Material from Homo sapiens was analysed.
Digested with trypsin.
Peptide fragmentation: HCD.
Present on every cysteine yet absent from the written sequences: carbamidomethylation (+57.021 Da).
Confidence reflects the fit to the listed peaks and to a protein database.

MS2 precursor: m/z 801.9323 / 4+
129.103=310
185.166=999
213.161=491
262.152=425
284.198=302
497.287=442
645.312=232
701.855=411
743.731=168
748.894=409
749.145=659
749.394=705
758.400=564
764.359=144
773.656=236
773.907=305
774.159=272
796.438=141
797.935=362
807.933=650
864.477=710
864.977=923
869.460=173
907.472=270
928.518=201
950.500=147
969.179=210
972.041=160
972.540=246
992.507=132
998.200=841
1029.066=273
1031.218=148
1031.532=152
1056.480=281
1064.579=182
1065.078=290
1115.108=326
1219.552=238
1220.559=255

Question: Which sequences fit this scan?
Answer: IVSGKDYNVTANSKLVIITAGARQQEGESR (very high, 99%)

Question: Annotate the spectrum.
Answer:
185.166: a2
213.161: b2
262.152: y2
645.312: y12++
701.855: y13++
743.731: y21+++
748.894: y28++++
749.145: y28++++ isotope
749.394: y14-H2O++
758.400: y14++
807.933: y15++
864.477: y16++
864.977: y16++ isotope
907.472: y25+++
928.518: y17++
969.179: y27+++
972.041: y18++
972.540: y18++ isotope
998.200: y28+++
1029.066: y19++
1031.218: y29+++
1064.579: y20++
1065.078: y20++ isotope
1115.108: y21++